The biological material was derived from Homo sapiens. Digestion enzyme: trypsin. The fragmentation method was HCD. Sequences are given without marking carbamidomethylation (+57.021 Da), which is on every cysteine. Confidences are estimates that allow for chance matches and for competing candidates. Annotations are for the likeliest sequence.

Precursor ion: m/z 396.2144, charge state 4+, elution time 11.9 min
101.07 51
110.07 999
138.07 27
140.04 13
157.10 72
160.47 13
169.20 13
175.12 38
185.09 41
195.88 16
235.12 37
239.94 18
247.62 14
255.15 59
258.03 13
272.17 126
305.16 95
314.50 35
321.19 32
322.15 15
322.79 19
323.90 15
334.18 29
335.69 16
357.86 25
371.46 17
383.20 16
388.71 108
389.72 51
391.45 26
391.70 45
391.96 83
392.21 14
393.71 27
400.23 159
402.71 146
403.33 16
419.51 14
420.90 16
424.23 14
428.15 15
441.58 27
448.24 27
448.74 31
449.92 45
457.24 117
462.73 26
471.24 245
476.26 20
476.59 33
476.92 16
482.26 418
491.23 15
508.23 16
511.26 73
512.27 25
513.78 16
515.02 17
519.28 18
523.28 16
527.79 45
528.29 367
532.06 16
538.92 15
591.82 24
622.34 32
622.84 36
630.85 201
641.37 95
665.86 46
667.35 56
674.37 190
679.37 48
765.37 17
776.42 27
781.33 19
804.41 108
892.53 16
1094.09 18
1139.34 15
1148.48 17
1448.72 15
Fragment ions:
101.07  immonium Q
110.07  immonium H
157.10  internal PS-28
175.12  y1
185.09  internal PS
235.12  b2
255.15  y2-17
272.17  y2
314.50  b8^3+
321.19  y5^2+
322.15  b3
383.20  y3-17
389.72  y6^2+
391.96  precursor-17^4+
392.21  precursor-17^4+ iso1
393.71  b7-18^2+
400.23  y3
402.71  b7^2+
420.90  y10^3+
449.92  y11^3+
462.73  b8-17^2+
471.24  b8^2+
482.26  y12^3+
511.26  y4-17
527.79  b9^2+
528.29  y4
591.82  b10^2+
622.34  y10-17^2+
622.84  y10-17^2+ iso1
630.85  y10^2+
641.37  y5
665.86  y11-17^2+
667.35  internal PSPRTQ
674.37  y11^2+
776.42  a7
804.41  b7
Matches:
* HPSPRTQHIQQPR (near certain, 99%)
Chemical formula: C67H108N26O19 | Theoretical neutral mass: 1580.8284 Da | Backbone bonds with an ion: 9 of 12 | Source protein: Death-associated protein 1 (DAP, P51397) | Organism: Homo sapiens | Precursor neutral mass: 1580.828 Da | Residues the ladder does not order: P4-Q7